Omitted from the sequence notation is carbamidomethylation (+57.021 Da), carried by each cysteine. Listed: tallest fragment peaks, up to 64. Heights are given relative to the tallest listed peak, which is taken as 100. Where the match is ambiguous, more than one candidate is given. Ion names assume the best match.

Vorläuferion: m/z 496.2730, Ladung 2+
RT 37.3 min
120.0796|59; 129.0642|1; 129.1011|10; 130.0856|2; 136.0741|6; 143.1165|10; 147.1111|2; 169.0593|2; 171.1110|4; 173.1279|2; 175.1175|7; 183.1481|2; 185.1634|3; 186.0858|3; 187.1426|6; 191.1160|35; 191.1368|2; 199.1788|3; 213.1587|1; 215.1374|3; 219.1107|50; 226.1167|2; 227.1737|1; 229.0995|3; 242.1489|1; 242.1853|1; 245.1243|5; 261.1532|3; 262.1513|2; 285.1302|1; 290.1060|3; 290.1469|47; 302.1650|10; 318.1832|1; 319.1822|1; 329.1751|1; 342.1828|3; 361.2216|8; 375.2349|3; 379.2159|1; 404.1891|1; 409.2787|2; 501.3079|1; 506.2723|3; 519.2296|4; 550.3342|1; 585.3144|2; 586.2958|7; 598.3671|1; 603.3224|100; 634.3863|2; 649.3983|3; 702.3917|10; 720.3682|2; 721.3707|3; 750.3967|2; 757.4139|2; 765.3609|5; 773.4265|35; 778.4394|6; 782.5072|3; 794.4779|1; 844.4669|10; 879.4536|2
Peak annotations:
m/z 603.3224: y5
m/z 120.0796: imm F
m/z 219.1107: b2
m/z 290.1469: b3
m/z 191.1160: a2
m/z 773.4265: y7
m/z 302.1650: y5++
m/z 702.3917: y6
m/z 143.1165: internal AV-CO
m/z 844.4669: y8
m/z 175.1175: y1
m/z 586.2958: y5-NH3
m/z 245.1243: y2-NH3
m/z 171.1110: internal AV
m/z 229.0995: internal PM
m/z 506.2723: y4
m/z 375.2349: y3
m/z 342.1828: internal PML
m/z 262.1513: y2
m/z 585.3144: y5-H2O
m/z 242.1489: internal AAV
Top candidate: FAAVPMLSR (99%)
Chemical formula: C45H74N12O11S | Calculated mass: 990.5321 Da | Backbone bonds with an ion: 8 of 8 | Measured neutral mass: 990.531 Da

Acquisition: Digested with trypsin. MS instrument: Orbitrap Exploris 480 | fragmentation: HCD.